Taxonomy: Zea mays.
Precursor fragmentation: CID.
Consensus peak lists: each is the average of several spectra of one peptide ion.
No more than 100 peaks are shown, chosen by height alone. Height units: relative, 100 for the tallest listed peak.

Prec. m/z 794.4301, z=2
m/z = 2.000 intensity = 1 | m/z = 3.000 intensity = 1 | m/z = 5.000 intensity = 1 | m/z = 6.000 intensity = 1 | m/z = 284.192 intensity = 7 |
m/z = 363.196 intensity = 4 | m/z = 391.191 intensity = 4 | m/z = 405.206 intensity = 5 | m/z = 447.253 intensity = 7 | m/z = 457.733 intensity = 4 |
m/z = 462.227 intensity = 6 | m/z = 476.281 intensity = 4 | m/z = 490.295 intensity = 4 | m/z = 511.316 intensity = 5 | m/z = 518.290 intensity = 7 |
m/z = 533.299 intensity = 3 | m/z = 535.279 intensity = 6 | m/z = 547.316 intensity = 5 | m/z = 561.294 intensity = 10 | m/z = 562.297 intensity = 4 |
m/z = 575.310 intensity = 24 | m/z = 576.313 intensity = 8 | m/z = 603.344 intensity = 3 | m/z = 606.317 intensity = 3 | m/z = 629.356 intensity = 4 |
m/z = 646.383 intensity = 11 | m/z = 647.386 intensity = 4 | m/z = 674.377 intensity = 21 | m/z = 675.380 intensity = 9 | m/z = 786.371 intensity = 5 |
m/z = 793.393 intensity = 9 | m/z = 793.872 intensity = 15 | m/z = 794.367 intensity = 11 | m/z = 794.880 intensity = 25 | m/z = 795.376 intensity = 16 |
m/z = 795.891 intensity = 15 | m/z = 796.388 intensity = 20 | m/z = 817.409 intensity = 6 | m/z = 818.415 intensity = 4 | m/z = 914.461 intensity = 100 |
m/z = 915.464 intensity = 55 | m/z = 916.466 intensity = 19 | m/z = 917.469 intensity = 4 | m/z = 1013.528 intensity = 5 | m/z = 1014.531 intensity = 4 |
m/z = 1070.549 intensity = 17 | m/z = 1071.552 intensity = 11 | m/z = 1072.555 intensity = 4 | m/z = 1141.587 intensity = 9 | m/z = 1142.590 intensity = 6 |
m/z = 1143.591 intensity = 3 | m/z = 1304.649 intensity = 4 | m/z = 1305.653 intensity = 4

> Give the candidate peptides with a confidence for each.
AVIYAGVPPNAPSGFK, 0.99

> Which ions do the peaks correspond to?
b3 284.19; int YAGV 391.19; int IYAG 405.21; b4 447.25; y9(2+) 457.73; a5 490.30; b5 518.29; y5 535.28; a6 547.32; b6 575.31; b6 iso1 576.31; y6 606.32; a7 646.38; a7 iso1 647.39; b7 674.38; b7 iso1 675.38; y8 817.41; y8 iso1 818.42; y9 914.46; y9 iso1 915.46; y9 iso2 916.47; y9 iso3 917.47; y10 1013.53; y10 iso1 1014.53; y11 1070.55; y11 iso1 1071.55; y11 iso2 1072.56; y12 1141.59; y12 iso1 1142.59; y12 iso2 1143.59; y13 1304.65; y13 iso1 1305.65

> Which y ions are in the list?
y5, y6, y8, y9, y10, y11, y12 and y13.

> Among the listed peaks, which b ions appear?
b3, b4, b5, b6 and b7.

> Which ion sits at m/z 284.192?
The signal at m/z 284.192 corresponds to b3, namely the first 3 residues (AVI), charge 1+.

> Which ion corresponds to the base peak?
The signal at m/z 914.461 is annotated y9: the last 9 residues (PPNAPSGFK), charge 1+.